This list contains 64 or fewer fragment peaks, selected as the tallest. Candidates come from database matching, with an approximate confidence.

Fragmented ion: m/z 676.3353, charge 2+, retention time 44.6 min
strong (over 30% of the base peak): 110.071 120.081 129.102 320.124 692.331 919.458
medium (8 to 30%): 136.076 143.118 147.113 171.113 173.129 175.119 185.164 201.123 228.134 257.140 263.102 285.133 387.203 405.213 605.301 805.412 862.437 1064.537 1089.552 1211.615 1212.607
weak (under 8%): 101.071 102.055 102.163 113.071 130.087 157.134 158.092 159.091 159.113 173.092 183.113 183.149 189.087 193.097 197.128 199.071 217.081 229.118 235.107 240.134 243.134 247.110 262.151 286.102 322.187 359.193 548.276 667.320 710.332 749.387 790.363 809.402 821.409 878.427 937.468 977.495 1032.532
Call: FDGIGGLSGGGATSR
Probability correct: 99%
Modifications: none
Elemental formula: C56H90N18O21
Calculated mass: 1350.6528 Da
Error: +2.4 ppm
Intensity explained: 52%
Bond coverage: 10 of 14
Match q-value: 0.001
Precursor neutral mass: 1350.656 Da
Explained peaks:
m/z 919.458: y11
m/z 320.124: b3
m/z 692.331: y8
m/z 120.081: F immonium
m/z 862.437: y10
m/z 605.301: y7
m/z 263.102: b2
m/z 175.119: y1
m/z 143.118: int(GI-CO)
m/z 201.123: int(LS)
m/z 805.412: y9
m/z 228.134: int(GIG)
m/z 173.129: int(LS-CO)
m/z 171.113: int(GI)
m/z 235.107: a2
m/z 183.113: int(LS-H2O)
m/z 548.276: y6
m/z 189.087: int(TS)
m/z 1032.532: y12
m/z 158.092: y1-NH3
m/z 173.092: int(AT)
m/z 262.151: y2

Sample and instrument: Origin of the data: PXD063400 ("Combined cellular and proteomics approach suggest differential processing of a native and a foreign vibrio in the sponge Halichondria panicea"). The sample: organism: Halichondria panicea; material: dissociated sponge cells. The proteins had been digested by trypsin. Instrument: Q Exactive Plus (fragmentation by HCD).